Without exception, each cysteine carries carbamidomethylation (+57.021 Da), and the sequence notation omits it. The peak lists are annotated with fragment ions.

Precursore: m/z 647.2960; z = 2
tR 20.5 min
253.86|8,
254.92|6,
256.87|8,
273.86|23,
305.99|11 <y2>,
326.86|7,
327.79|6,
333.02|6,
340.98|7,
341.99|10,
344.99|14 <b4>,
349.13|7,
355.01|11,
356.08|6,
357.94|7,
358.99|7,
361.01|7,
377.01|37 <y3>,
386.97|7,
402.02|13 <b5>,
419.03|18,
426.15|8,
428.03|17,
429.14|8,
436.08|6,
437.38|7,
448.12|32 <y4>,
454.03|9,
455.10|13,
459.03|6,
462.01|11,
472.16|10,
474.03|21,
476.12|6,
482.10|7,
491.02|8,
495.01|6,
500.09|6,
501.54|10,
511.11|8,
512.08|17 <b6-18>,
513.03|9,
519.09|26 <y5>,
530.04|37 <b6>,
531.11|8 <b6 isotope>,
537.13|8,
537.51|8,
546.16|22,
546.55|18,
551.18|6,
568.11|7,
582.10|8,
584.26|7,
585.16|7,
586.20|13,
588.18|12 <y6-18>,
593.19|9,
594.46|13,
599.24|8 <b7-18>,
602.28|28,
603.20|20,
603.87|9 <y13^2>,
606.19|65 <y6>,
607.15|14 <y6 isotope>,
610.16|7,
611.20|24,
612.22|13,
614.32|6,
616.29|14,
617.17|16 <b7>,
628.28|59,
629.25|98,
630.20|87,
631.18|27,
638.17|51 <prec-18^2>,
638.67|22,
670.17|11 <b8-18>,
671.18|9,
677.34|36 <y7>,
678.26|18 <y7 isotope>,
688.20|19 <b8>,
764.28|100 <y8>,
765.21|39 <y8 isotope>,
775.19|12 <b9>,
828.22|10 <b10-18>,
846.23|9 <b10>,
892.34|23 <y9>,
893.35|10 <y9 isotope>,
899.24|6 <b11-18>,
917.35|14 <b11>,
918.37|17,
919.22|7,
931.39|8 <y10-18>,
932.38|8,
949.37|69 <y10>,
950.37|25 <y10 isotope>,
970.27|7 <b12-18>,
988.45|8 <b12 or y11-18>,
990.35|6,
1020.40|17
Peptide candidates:
- SEAGGQSASAAAMR | 0.98
Modifications: none
Chemical formula: C49H84N18O21S
Calculated mass: 1292.5779 Da
Mass error: -0.4 ppm
Cleavages seen: 10 of 13
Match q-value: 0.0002
Residues the ladder does not order: E2-G4, M13-R14

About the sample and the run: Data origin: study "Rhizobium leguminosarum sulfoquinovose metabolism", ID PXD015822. Origin (species): Rhizobium cf. leguminosarum. Experimental condition: material: whole cell lysate; treatment: sulfoquinovose. The protease here was trypsin. Fragmentation: CID; instrument: LTQ Orbitrap Elite. Fragment tolerance: 0.5 m/z.